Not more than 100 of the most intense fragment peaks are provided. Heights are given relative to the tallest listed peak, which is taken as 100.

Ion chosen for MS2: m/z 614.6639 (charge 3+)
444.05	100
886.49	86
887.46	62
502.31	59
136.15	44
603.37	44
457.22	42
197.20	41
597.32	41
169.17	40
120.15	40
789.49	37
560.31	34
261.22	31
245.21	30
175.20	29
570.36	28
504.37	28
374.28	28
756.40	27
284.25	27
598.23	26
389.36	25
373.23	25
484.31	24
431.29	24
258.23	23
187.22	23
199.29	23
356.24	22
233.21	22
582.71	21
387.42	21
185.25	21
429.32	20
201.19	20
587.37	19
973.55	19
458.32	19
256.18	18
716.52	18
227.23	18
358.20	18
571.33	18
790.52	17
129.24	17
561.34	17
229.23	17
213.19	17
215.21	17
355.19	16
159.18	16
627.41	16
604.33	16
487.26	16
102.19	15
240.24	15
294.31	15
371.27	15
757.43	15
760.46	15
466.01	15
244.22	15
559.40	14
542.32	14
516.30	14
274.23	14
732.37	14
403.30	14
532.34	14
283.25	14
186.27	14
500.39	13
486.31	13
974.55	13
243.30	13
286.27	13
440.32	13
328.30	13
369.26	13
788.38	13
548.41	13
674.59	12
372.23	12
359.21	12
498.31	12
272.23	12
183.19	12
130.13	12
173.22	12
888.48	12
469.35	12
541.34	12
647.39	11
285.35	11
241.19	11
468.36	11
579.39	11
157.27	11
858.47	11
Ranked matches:
  [Delta:H(2)C(2)]-VAPYLGELSPWVDTLR (90%)
Modifications: an acetaldehyde adduct on the N-terminus
Calculated mass: 1840.9723 Da
Mass error: -1.3 ppm
Explained intensity: 37%
Bond coverage: 13 of 15
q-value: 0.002
Stretches of unproven order: V1-A2, T14-L15
Assignments: y1 = 175.20; y3 = 389.36; y4 = 504.37; y5 = 603.37; y6 = 789.49; y7 = 886.49; y7^2 = 444.05; y8 = 973.55; b2 = 197.20; b3 = 294.31; b4 = 457.22; b5 = 570.36; b6 = 627.41; b7 = 756.40; y3-H2O = 371.27; y4-H2O = 486.31; a2 = 169.17; y8^2 or y4-NH3 = 487.26; imm(Y) = 136.15; imm(W) = 159.18; y5 M+1 = 604.33; b7 M+1 = 757.43; y6 M+1 = 790.52; y7 M+1 = 887.46; y8 M+1 = 974.55

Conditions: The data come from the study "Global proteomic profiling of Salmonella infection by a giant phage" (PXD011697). Proteolysis: trypsin. The peptides were measured on Orbitrap Fusion Lumos. Fragment masses are of low resolution, good to about 0.5 m/z.